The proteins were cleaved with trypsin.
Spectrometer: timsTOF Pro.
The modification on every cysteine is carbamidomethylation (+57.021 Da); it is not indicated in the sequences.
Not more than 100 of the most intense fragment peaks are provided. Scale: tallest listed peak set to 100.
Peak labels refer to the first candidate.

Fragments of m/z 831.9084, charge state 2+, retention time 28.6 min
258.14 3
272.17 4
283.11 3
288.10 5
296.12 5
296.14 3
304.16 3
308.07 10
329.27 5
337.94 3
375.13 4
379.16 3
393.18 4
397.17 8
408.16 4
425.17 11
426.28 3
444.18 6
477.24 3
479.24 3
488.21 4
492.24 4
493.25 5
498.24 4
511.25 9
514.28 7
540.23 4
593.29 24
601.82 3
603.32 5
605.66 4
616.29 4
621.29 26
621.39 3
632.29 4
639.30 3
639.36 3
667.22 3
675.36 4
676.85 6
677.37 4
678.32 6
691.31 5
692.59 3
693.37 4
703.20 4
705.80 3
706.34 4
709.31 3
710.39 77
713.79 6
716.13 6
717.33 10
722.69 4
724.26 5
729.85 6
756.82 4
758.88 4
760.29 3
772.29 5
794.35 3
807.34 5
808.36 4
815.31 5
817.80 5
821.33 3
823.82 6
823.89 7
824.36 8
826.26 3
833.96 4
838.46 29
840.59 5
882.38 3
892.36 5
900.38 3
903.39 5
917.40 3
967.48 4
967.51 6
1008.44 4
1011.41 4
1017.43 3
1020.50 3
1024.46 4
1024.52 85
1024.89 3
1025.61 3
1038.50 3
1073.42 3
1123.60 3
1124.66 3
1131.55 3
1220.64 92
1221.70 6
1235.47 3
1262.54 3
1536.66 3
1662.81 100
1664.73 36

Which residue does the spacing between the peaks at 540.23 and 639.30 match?
The spacing of 99.07 matches valine (V), whose residue mass is 99.07.

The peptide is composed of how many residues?
Residues: 16.

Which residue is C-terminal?
Residue: arginine (R).

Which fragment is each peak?
272.17: y2+, 296.12: b3-H2O+, 425.17: b4-H2O+, 514.28: y5+, 540.23: b5+, 601.82: y12-H2O++, 621.29: b6-H2O+, 639.30: b6+, 675.36: y13++, 678.32: b7-H2O+, 693.37: y7-NH3+, 710.39: y7+, 758.88: y15-NH3++, 807.34: b8-H2O+, 838.46: y8+, 967.51: y9+, 1024.52: y10+, 1123.60: y11+, 1131.55: b11-H2O+, 1220.64: y12+, 1662.81: parent+

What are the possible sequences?
EPSEPVGEQPVGQGPR - 99%